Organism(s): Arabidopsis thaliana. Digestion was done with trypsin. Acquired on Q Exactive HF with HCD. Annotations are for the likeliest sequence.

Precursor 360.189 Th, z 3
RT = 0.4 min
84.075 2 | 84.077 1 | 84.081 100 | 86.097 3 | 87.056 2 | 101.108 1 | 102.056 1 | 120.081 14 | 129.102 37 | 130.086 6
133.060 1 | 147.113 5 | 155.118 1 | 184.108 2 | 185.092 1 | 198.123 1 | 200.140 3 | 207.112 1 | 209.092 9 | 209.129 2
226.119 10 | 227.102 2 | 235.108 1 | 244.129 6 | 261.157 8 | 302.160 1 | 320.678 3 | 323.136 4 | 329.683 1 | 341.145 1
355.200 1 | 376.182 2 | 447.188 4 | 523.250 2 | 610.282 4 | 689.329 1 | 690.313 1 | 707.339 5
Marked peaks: 147.113 = y1, 261.157 = y2, 376.182 = y3, 523.250 = y4, 610.282 = y5, 707.339 = y6, 244.129 = b2, 129.102 = y1-H2O, 130.086 = y1-NH3, 689.329 = y6-H2O, 690.313 = y6-NH3, 226.119 = b2-H2O, 227.102 = b2-NH3, 355.200 = b3-NH3, 101.108 = a1, 447.188 = int PSFD, 84.081 = Imm-K-NH3, 87.056 = Imm-N, 120.081 = Imm-F
First choice: KDKPSFDNK
Posterior probability: 0.99
Mods: none
Calculated monoisotopic mass: 1077.5455 Da
Bonds covered: 7 of 8
Precursor neutral mass: 1077.545 Da
Order not fixed by the main ion series: K1-D2